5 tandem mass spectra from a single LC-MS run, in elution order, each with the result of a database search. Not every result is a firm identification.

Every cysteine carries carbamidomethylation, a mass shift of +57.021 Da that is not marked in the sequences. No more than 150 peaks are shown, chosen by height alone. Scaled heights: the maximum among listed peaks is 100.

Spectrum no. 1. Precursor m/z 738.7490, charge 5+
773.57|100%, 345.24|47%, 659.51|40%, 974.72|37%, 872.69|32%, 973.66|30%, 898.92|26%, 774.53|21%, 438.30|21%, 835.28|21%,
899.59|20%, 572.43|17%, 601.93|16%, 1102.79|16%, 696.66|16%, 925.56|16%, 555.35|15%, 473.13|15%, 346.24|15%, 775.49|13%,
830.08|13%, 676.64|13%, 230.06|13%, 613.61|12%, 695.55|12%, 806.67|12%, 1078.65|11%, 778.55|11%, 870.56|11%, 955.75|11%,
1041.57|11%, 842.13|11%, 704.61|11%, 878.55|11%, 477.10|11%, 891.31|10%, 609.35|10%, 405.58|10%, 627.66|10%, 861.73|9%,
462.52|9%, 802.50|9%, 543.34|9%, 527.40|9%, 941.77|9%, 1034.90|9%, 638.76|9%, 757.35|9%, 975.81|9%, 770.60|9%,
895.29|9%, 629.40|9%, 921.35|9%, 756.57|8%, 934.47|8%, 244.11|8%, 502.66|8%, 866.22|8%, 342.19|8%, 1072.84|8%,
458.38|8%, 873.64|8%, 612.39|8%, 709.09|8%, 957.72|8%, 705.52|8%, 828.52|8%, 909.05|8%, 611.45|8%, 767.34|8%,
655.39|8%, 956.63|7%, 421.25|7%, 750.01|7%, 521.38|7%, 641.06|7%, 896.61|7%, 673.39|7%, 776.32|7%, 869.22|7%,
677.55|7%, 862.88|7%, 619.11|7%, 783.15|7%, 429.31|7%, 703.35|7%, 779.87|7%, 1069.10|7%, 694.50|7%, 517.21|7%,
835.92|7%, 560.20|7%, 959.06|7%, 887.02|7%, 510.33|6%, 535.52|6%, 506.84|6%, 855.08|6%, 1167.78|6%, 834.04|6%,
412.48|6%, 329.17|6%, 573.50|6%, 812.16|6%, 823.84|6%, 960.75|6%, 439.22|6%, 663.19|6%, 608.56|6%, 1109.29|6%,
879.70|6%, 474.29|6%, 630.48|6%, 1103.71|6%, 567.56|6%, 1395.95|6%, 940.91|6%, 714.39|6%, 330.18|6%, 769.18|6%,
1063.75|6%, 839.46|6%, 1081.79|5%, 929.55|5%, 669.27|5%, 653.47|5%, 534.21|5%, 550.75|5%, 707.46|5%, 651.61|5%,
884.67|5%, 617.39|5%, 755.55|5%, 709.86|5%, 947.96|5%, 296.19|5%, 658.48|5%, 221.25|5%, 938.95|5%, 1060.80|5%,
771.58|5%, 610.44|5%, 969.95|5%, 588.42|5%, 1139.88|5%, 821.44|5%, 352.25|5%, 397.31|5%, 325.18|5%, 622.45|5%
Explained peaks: none
Possible identities: no peptide assigned

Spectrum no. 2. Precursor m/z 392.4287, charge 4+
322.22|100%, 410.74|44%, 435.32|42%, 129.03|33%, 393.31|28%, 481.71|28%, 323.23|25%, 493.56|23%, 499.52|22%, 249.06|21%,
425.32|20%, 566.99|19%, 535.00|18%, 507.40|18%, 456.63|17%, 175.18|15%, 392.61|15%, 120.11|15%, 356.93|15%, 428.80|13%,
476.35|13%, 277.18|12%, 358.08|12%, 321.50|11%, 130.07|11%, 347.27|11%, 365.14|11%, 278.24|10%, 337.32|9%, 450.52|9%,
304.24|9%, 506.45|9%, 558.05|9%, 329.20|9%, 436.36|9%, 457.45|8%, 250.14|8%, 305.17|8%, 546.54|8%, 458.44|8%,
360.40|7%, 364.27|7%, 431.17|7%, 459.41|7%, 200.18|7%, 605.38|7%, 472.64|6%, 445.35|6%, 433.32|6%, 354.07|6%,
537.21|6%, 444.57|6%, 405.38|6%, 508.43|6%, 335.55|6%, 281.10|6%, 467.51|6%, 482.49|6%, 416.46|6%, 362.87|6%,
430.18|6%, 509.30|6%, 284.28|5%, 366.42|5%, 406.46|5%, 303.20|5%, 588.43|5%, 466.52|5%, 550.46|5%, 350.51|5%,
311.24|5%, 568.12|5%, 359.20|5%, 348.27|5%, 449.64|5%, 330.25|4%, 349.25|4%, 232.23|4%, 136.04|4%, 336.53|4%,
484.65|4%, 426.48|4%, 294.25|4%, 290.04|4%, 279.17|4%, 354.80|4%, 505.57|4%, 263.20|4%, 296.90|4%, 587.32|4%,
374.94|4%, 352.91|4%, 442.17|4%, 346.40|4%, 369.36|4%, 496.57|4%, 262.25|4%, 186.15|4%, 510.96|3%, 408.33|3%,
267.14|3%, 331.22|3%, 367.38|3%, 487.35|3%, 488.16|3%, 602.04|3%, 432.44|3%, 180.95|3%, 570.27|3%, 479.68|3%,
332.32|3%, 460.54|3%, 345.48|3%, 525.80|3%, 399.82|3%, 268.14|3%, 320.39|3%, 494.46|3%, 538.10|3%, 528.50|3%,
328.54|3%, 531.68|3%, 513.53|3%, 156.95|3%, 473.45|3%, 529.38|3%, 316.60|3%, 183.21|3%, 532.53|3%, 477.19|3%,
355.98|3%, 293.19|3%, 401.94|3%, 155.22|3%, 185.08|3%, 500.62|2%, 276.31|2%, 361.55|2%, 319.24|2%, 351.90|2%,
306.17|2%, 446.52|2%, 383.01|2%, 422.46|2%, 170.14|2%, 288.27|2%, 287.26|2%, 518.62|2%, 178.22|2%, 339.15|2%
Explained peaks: none
Possible identities: no reliable match

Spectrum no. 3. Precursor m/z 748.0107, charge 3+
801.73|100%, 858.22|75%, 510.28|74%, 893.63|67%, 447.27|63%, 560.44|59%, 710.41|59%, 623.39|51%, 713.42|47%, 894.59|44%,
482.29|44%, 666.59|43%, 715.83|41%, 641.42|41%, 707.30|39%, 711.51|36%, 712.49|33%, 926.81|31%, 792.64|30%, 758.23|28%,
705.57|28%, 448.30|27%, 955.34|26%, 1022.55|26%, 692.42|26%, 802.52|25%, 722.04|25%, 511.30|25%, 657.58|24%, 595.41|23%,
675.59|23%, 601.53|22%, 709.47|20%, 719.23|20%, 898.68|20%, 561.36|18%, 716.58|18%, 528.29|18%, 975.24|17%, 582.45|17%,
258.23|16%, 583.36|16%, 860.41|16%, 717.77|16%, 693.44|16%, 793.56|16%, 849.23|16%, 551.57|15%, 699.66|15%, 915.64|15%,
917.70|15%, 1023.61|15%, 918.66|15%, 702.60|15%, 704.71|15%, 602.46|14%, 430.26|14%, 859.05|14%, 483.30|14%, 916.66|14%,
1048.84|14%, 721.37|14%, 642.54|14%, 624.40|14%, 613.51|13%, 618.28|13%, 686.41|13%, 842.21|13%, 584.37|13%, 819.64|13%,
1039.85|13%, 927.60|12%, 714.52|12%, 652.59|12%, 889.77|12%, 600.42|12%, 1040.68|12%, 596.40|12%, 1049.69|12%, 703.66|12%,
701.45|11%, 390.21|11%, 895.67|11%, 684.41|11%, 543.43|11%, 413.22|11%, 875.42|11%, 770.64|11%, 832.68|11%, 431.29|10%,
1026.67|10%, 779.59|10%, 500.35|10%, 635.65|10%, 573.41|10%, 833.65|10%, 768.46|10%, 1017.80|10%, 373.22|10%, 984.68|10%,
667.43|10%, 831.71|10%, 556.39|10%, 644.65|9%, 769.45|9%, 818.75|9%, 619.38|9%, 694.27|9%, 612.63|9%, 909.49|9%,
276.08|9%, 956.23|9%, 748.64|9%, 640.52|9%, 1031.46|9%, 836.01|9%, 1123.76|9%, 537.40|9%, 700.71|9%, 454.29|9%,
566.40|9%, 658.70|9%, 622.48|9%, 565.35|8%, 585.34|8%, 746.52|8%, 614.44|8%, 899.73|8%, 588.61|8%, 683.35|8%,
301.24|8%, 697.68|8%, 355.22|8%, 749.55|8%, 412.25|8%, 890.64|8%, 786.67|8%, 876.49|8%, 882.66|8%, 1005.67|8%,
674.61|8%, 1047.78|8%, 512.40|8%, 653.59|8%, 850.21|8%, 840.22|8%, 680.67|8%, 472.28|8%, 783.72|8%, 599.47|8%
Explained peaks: none
Possible identities: none found

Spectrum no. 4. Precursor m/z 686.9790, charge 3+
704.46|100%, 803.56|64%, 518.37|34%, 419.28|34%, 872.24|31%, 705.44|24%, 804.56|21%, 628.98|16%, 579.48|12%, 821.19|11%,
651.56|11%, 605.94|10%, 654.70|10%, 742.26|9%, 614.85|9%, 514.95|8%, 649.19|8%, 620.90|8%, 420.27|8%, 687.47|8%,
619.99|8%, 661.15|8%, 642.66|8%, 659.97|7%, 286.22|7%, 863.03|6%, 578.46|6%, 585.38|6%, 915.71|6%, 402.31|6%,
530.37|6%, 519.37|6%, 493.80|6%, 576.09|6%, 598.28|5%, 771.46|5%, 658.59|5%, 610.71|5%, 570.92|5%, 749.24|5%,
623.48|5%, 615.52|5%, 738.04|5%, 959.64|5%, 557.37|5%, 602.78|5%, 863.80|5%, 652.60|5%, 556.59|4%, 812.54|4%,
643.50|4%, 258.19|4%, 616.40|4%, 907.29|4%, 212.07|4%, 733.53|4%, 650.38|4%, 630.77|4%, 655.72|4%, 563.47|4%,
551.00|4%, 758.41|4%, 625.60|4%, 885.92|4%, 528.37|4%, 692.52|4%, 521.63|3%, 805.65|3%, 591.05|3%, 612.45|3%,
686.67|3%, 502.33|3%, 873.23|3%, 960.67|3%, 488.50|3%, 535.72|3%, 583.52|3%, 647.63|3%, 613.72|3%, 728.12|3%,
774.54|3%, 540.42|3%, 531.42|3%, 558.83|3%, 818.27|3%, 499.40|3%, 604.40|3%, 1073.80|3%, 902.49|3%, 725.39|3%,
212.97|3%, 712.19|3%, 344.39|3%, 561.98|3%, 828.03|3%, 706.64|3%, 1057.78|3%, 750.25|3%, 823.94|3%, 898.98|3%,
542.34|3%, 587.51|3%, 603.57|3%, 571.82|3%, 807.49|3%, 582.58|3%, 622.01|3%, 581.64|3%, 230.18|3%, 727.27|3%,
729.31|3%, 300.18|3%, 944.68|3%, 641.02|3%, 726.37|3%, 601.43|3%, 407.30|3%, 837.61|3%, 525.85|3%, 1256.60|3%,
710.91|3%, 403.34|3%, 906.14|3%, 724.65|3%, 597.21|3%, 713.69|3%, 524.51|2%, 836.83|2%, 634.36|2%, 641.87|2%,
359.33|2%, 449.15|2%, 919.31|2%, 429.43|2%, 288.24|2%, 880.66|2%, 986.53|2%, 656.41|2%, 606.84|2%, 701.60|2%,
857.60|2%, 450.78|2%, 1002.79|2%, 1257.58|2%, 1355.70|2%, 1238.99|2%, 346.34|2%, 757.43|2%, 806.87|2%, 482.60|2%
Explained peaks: [(704.46, "y5"), (803.56, "y6"), (518.37, "y4"), (419.28, "y3"), (872.24, "y14^2+"), (705.44, "y5 13C"), (804.56, "y6 13C"), (628.98, "b11^2+"), (579.48, "b10^2+"), (821.19, "b14^2+"), (742.26, "y12^2+"), (420.27, "y3 13C"), (619.99, "b11-H2O^2+"), (519.37, "y4 13C"), (959.64, "y8"), (960.67, "y8 13C"), (902.49, "y7"), (230.18, "b2"), (1256.60, "b11"), (1257.58, "b11 13C")]
Possible identities: {"DNSPYEIENGVVWVPFR plus a calcium ion in place of two protons (+37.947 Da), site not determined": "fairly confident, 90%"}

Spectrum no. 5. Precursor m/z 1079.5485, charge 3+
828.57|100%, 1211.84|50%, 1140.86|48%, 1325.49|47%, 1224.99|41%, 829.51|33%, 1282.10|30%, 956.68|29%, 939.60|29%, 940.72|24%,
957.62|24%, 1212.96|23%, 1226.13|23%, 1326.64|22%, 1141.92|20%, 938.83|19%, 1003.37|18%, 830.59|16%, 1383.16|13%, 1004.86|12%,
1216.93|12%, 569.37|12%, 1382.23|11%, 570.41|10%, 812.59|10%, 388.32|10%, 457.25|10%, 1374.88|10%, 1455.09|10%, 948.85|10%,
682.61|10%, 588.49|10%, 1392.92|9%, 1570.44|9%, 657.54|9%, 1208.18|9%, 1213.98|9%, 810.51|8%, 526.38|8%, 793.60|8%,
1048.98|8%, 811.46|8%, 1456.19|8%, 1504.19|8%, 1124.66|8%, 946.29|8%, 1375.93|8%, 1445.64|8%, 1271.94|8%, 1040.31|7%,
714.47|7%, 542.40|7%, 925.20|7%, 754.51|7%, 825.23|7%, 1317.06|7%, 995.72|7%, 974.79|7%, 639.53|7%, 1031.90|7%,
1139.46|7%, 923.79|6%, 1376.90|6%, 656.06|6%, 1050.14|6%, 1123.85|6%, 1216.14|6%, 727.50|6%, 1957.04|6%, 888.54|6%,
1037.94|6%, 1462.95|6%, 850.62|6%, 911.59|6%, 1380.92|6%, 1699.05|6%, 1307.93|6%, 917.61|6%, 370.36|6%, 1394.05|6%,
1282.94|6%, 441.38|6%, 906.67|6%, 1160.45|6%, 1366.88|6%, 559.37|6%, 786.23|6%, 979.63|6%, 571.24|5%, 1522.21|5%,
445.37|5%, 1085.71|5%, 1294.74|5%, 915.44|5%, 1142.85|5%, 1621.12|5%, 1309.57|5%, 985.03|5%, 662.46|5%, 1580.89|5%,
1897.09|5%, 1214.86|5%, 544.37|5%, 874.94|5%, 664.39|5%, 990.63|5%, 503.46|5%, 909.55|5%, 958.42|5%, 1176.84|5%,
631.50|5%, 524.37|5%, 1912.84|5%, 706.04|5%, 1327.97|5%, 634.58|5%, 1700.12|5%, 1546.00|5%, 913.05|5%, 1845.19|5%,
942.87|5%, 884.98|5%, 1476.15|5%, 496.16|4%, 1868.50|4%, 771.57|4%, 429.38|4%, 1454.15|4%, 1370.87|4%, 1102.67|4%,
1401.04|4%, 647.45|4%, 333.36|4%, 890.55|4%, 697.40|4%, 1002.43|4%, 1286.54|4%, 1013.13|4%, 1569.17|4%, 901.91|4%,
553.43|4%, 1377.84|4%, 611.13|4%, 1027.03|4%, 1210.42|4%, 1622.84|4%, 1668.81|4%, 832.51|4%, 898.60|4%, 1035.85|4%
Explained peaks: [(828.57, "y7"), (1211.84, "y11"), (1140.86, "y10"), (1325.49, "y24^2+"), (1224.99, "y22^2+"), (829.51, "y7 13C"), (1282.10, "y23^2+"), (956.68, "y8"), (939.60, "y8-NH3"), (1212.96, "y11 13C"), (1141.92, "y10 13C"), (1004.86, "b18-H2O^2+"), (388.32, "y3"), (457.25, "b4-H2O"), (588.49, "b5"), (657.54, "b6-H2O"), (810.51, "y7-H2O"), (1048.98, "b19^2+"), (503.46, "y4"), (1912.84, "b17"), (1370.87, "b13"), (1668.81, "b15")]
Possible identities: {"ETPFLSNPGTNLVFEDEIAALQPEVDKLK with a sodium ion in place of a proton (+21.982 Da) (unlocalised)": "fairly confident, 90%"}

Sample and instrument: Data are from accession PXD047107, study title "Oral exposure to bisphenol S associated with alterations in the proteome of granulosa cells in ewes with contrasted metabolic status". Biological source: Ovis aries. Experimental condition: strain: Ile-de-France; material: granulosa cells from preovulatory follicles; fraction: gel band 1. Cleaved with trypsin. MS used: LTQ Orbitrap Velos. Expect fragment mass errors of up to 0.5 m/z.